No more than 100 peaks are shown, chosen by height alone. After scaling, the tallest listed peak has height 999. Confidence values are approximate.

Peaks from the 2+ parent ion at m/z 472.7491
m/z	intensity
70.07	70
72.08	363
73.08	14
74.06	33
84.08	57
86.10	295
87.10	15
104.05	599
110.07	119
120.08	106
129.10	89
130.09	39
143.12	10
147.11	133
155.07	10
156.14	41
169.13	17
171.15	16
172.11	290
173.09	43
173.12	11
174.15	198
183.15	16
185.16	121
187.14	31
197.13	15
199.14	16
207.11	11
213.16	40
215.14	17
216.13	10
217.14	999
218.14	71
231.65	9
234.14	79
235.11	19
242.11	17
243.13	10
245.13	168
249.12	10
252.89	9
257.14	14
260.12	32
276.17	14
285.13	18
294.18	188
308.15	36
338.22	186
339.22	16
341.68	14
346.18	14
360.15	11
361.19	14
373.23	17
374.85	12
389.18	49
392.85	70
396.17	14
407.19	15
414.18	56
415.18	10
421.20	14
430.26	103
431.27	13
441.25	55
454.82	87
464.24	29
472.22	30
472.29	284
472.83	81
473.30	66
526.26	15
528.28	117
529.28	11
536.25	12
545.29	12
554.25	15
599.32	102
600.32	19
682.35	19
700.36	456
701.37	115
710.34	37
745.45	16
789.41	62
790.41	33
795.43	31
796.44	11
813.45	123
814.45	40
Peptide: MLTASFFK
Assignment confidence: confident, 99%
Lower-ranked matches: none
Mods: none
Molecular formula: C45H69N9O11S
Precursor mass error: -0.1 ppm
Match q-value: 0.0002
Taxon: Saccharomyces cerevisiae
Ion assignments: 74.06 = imm T, 84.08 = imm K-NH3, 86.10 = imm L/I, 87.10 = imm L/I isotope, 104.05 = imm M, 120.08 = imm F, 129.10 = y1-H2O, 130.09 = y1-NH3, 147.11 = y1, 173.09 = internal-TA, 187.14 = internal-LT-CO, 197.13 = internal-LT-H2O, 207.11 = internal-SF-CO, 215.14 = internal-LT, 217.14 = a2, 218.14 = a2 isotope, 235.11 = internal-SF, 242.11 = internal-TAS-H2O, 245.13 = b2, 260.12 = internal-TAS, 276.17 = y2-H2O, 294.18 = y2, 341.68 = y6-H2O^2+, 346.18 = b3, 407.19 = internal-TASF, 441.25 = y3, 528.28 = y4, 529.28 = y4 isotope, 599.32 = y5, 600.32 = y5 isotope, 682.35 = y6-H2O, 700.36 = y6, 701.37 = y6 isotope, 795.43 = y7-H2O, 796.44 = y7-H2O isotope, 813.45 = y7, 814.45 = y7 isotope

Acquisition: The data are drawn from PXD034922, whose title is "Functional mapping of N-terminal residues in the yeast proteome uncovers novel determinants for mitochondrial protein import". Sample origin: Saccharomyces cerevisiae. Experimental condition: strain: BY4741; material: cells; genotype: MAK3-protein A tagged; treatment: bait Mak3p (NatC); extract: IgG affinity purification of translating ribosomes (sel-TRAP). Protease used: trypsin. MS/MS on Q Exactive, fragmentation by HCD.